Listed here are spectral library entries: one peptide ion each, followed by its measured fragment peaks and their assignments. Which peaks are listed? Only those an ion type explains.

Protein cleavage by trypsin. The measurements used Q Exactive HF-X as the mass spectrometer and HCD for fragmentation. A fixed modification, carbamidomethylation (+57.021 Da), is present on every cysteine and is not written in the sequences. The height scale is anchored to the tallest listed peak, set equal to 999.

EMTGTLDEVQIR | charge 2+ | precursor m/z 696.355
102.057	85	a1+
104.054	74	imm(M)
159.079	128	int(TG)
175.121	274	y1+
187.147	105	int(TL-CO)
215.142	102	int(TL)
233.099	570	a2+
242.117	154	int(TGT-H2O)
243.084	117	b2-H2O+
260.128	134	int(TGT)
261.094	276	b2+
288.207	171	y2+
344.131	183	b3-H2O+
362.142	54	b3+
401.154	82	b4-H2O+
416.267	290	y3+
478.275	73	y8-H2O++
502.200	152	b5-H2O+
506.783	101	y9-H2O++
515.337	259	y4+
557.306	204	y10-H2O++
615.287	44	b6-H2O+
644.382	389	y5+
741.402	65	y6-H2O+
759.409	999	y6+
872.495	688	y7+
973.545	252	y8+
1012.555	65	y9-H2O+
1030.565	503	y9+
1113.606	68	y10-H2O+
1131.614	531	y10+
Reliability: 99%

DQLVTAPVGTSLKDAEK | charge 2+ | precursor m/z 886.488
129.104	46	y1-H2O+
147.115	68	y1+
201.126	34	int(VT)
213.163	30	int(LV)
227.069	39	b2-NH3+
244.096	840	b2+
258.149	25	y2-H2O+
276.160	26	y2+
296.202	32	int(LVT-H2O)
314.212	40	int(LVT)
329.188	34	a3+
340.155	32	b3-NH3+
341.223	32	int(QLV)
347.198	49	y3+
357.181	941	b3+
439.226	27	b4-NH3+
456.250	220	b4+
462.226	52	y4+
539.290	92	b5-H2O+
557.300	89	b5+
572.819	103	y11++
590.322	44	y5+
608.340	38	y12++
610.327	180	b6-H2O+
628.339	88	b6+
658.865	76	y13++
708.402	85	y14++
764.940	79	y15++
790.448	36	y7+
877.481	42	precursor-H2O++
948.513	123	y9+
1047.577	33	y10+
1126.615	68	y11-H2O+
1144.635	999	y11+
1215.674	257	y12+
1298.714	28	y13-H2O+
1316.723	580	y13+
1415.791	145	y14+
1528.886	30	y15+
Reliability: 99%

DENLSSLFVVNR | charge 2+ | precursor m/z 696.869
120.083	570	imm(F)
175.121	211	y1+
217.085	215	a2+
245.080	443	b2+
359.124	633	b3+
388.235	199	y3+
487.306	193	y4+
634.378	406	y5+
747.465	164	y6+
834.494	458	y7+
921.532	999	y8+
1034.611	184	y9+
Reliability: 99%

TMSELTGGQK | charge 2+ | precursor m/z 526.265
101.073	63	imm(Q)
104.054	62	imm(M)
129.104	688	y1-H2O+
130.089	94	y1-NH3+
147.115	161	y1+
205.103	772	a2+
233.099	211	b2+
258.148	38	y2-NH3+
330.171	51	int(SEL)
332.195	58	y3+
389.220	126	y4+
490.269	204	y5+
603.356	195	y6+
732.399	115	y7+
801.420	45	y8-H2O+
802.411	40	y8-NH3+
819.431	999	y8+
950.470	42	y9+
Reliability: 99%

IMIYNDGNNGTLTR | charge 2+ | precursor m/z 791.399
104.055	31	imm(M)
136.078	142	imm(Y)
175.122	92	y1+
217.140	683	a2+
245.135	999	b2+
249.163	171	int(IY-CO)
276.171	110	y2+
277.157	104	int(IY)
278.119	57	int(YN)
358.220	223	b3+
389.257	82	y3+
391.206	44	int(IYN)
393.148	26	int(YND)
408.205	45	y8-NH3++
490.310	39	y4+
531.259	26	y10++
547.330	99	y5+
612.794	54	y11++
661.373	75	y6+
669.340	25	y12++
775.416	74	y7+
782.893	29	precursor-NH3++
832.438	358	y8+
930.446	22	y9-NH3+
947.469	237	y9+
1044.489	61	y10-NH3+
1061.510	496	y10+
1207.553	74	y11-NH3+
1224.577	617	y11+
1337.661	269	y12+
Reliability: 99%

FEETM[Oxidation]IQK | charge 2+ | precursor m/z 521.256
101.072	41	imm(Q)
102.057	61	imm(E)
120.083	999	imm(F)
129.104	258	y1-H2O+
130.088	99	y1-NH3+
147.115	203	y1+
249.127	559	a2+
257.164	47	y2-H2O+
258.148	110	y2-NH3+
275.175	68	y2+
277.122	251	b2+
360.125	42	int(ETM[Oxidation]-H2O)
378.137	47	int(ETM[Oxidation])
388.259	51	y3+
535.300	36	y4+
636.349	116	y5+
701.392	181	y6-CH4SO+
747.381	58	y6-H2O+
765.391	318	y6+
830.437	82	y7-CH4SO+
894.436	140	y7+
Reliability: 99%